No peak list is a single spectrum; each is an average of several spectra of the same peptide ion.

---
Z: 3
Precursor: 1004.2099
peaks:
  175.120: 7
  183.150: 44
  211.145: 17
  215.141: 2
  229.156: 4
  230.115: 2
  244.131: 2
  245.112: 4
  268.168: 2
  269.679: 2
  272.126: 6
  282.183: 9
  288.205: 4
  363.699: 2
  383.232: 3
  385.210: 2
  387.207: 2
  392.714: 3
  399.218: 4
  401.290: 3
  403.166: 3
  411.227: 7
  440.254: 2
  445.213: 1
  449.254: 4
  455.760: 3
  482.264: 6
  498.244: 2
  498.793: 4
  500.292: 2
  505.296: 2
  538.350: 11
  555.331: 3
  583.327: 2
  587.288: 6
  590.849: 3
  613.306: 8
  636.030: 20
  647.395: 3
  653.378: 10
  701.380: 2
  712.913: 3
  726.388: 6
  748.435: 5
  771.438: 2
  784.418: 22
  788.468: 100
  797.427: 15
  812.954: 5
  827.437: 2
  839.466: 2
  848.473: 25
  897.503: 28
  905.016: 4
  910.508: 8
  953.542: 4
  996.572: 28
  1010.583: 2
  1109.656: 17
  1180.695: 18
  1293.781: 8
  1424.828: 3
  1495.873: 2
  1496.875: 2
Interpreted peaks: y1 +R (175.120) | y2 +L (288.205) | y3 +L (401.290) | y4 +H (538.350) | y4++ (269.679) | y5 +D (653.378) | y6 +M (784.418) | y6++ (392.714) | y7 +L (897.503) | y7++ (449.254) | y8 +V (996.572) | y8++ (498.793) | y9 +I (1109.656) | y9++ (555.331) | y10 +A (1180.695) | y10++ (590.849) | y11 +L (1293.781) | y11++ (647.395) | y12 +M (1424.828) | y12++ (712.913) | y13++ +A (748.435) | y14++ +E (812.954) | y15++ +A (848.473) | y16++ +I (905.016) | y17++ +P (953.542) | y7-H2O++ (440.254) | y15-H2O++ (839.466) | PI-CO internal (183.150) | PI internal (211.145) | AVP internal (268.168) | AEA internal (272.126) | PIA internal (282.183) | IAEA internal (385.210) | AMLA internal (387.207) | AEAM internal (403.166) | PIAE internal (411.227) | EAML internal (445.213) | PIAEA internal (482.264) | PIAEAM internal (613.306)
Ranking:
  HDPC[Carbamidomethyl]VGIRAVPIAEAMLAIVLMDHLLR [99%]
Theoretical neutral mass: 3009.6078 Da | Bonds covered: 17 of 26 | Organism: Escherichia coli

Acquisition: Species of origin: Escherichia coli. The experiment used HCD for fragmentation.